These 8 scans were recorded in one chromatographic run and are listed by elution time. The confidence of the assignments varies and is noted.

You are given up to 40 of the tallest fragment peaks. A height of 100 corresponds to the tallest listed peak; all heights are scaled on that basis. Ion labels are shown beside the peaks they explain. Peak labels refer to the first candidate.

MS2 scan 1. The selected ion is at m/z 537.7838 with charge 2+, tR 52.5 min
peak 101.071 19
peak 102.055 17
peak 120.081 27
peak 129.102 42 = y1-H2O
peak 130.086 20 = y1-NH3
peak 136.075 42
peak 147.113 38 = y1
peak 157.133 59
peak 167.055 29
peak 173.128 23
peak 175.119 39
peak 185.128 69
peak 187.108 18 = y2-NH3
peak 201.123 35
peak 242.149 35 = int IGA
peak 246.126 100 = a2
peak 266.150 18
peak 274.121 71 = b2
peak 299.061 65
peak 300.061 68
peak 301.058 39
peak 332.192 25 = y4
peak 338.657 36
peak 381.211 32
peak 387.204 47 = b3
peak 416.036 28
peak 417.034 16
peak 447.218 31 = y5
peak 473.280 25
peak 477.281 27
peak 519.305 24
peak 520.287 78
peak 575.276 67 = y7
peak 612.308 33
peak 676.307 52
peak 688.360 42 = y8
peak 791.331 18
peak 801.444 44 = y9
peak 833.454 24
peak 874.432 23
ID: C[Carbamidomethyl]LLIGAN[Deamidated]GAGK
Estimated confidence: 98%

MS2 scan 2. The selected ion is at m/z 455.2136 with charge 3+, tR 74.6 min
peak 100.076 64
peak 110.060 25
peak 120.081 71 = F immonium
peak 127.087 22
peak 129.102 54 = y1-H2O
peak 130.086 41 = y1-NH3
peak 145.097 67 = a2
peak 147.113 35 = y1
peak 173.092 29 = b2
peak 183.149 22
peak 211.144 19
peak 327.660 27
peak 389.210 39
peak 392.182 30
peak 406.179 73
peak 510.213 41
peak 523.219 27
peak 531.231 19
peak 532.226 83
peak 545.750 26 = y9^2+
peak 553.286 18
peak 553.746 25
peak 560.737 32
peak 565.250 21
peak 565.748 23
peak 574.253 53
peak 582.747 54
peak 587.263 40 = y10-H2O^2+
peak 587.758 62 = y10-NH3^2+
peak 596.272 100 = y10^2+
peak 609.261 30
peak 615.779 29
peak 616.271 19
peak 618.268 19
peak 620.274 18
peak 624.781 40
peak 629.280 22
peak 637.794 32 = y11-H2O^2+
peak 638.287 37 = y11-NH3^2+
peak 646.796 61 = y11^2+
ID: ATTVTGLEMFQK, carrying a calcium ion in place of two protons (+37.947 Da) at an undetermined site
Estimated confidence: 40%
Other contenders: another sequence or form (confidence 60%)

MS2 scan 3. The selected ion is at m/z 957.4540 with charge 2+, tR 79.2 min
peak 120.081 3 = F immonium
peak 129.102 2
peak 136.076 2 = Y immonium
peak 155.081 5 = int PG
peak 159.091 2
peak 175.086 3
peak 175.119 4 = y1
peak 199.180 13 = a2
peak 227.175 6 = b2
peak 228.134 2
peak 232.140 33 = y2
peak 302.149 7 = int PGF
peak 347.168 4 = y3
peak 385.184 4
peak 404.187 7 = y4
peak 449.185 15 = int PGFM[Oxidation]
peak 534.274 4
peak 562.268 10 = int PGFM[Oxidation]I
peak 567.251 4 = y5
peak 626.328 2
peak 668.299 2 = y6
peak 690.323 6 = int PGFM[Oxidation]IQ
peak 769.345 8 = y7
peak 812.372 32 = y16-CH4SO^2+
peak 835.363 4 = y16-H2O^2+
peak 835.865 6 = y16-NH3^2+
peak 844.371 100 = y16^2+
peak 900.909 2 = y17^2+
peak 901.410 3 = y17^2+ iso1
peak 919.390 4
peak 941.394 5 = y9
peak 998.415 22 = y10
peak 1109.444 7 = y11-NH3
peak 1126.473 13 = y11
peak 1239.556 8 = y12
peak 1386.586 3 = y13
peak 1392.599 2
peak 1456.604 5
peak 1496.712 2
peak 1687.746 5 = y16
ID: IIPGFM[Oxidation]IQGGDTTYGN[Deamidated]GR
Estimated confidence: 95%

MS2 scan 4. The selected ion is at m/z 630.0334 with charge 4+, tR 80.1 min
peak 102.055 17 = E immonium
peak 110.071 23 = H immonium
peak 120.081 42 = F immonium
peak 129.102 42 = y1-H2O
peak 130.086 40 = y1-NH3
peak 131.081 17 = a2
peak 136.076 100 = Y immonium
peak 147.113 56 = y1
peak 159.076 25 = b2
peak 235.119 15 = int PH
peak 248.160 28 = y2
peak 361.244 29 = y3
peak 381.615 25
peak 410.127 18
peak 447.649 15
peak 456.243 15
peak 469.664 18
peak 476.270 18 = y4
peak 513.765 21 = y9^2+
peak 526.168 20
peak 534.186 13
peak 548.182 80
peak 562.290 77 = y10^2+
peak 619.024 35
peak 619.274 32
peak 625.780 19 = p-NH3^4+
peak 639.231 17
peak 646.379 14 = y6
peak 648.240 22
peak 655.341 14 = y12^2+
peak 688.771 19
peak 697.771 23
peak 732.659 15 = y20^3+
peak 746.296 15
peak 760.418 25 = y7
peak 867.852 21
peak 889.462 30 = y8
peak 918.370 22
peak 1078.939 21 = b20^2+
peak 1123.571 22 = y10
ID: TGYTGEDGFEISVPHENAVDLTK with a calcium ion in place of two protons (+37.947 Da); the site is not settled
Estimated confidence: 90%

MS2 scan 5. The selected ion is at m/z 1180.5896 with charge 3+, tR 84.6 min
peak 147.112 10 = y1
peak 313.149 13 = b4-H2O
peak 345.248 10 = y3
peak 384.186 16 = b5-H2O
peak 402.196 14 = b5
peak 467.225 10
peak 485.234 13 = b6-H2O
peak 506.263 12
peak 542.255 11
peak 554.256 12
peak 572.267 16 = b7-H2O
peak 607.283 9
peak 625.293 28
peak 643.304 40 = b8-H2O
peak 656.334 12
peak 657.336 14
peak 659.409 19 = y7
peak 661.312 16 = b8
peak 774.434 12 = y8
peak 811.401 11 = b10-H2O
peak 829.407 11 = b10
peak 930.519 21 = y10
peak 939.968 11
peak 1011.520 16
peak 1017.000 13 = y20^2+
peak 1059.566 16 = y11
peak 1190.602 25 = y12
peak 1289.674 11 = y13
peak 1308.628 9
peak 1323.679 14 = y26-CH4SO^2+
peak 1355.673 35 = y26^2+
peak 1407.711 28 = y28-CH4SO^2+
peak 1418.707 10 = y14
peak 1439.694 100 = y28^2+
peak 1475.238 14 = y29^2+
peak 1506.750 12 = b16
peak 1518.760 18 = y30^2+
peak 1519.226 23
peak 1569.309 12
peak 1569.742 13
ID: TGTAATSAPAPPREPTPLEM[Oxidation]GAEVMEGVDSGAVVVK with an M+1 precursor
Estimated confidence: 85%
Other contenders: another sequence or form (confidence 15%)

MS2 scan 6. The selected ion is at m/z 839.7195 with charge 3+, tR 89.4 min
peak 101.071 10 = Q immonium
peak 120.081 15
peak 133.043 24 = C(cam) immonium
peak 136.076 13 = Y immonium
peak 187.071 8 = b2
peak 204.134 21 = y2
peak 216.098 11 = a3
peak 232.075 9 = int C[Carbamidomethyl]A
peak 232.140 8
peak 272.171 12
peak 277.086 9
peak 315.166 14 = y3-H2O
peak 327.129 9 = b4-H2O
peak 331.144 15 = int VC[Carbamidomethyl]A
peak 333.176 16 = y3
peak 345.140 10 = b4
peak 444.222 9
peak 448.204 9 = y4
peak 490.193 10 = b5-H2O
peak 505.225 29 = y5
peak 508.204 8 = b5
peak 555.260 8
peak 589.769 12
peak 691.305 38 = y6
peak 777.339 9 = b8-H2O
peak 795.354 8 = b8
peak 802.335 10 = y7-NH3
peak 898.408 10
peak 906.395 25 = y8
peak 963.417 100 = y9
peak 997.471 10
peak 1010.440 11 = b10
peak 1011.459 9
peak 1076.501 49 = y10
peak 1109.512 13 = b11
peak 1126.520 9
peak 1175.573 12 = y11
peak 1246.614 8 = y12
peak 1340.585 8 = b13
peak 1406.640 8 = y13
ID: ADGTYSSLSQVC[Carbamidomethyl]AVLGSQWGDEGK with an M+2 precursor
Estimated confidence: 99%

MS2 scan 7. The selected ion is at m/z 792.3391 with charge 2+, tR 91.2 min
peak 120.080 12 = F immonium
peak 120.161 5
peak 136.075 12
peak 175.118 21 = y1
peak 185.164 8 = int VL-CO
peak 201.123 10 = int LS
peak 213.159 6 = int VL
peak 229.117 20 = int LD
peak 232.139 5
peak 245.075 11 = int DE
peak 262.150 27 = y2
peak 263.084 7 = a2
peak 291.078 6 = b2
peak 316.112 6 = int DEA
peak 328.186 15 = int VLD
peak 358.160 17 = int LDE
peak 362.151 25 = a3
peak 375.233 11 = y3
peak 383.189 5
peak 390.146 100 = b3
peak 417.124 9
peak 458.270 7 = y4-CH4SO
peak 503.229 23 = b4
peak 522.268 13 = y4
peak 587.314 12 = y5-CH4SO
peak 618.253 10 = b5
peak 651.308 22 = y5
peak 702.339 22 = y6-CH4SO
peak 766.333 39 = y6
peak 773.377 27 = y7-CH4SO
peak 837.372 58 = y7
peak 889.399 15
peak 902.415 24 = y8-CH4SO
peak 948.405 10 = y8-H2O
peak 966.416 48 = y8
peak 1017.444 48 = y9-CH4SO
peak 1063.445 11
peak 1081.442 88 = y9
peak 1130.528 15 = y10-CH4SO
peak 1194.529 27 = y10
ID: C[Pyro-carbamidomethyl]FVLDEADEM[Oxidation]LSR
Estimated confidence: 75%
Other contenders: another sequence or form (confidence 25%)

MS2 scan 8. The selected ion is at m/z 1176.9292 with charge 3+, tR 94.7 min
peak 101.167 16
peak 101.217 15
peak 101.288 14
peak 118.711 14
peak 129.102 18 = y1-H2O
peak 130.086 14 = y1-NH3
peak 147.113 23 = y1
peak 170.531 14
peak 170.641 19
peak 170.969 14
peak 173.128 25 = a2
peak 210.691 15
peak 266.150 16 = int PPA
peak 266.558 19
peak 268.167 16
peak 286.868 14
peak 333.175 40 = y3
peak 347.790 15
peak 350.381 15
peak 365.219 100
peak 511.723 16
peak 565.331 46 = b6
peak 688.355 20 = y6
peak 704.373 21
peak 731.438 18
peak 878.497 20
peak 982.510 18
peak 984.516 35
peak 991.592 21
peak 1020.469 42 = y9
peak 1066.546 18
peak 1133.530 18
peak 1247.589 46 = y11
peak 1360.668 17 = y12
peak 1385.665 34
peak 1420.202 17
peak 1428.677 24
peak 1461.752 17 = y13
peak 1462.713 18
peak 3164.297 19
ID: TVPPAVPGIVFLSGGQSEEEATLNLNAM[Oxidation]NQLDAK with an M+2 precursor
Estimated confidence: 55%
Other contenders: another sequence or form (confidence 45%)

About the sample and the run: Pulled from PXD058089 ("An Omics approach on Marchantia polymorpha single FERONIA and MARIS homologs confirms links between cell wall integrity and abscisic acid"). Biological source: Marchantia polymorpha. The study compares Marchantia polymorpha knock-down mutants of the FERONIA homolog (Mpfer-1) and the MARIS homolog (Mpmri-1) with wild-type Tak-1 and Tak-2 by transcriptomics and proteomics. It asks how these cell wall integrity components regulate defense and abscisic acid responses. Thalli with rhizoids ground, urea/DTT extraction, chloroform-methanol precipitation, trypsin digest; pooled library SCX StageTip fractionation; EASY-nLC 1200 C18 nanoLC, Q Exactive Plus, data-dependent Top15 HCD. Digestion: trypsin. Spectra were acquired by HCD fragmentation; the instrument was Q Exactive Plus.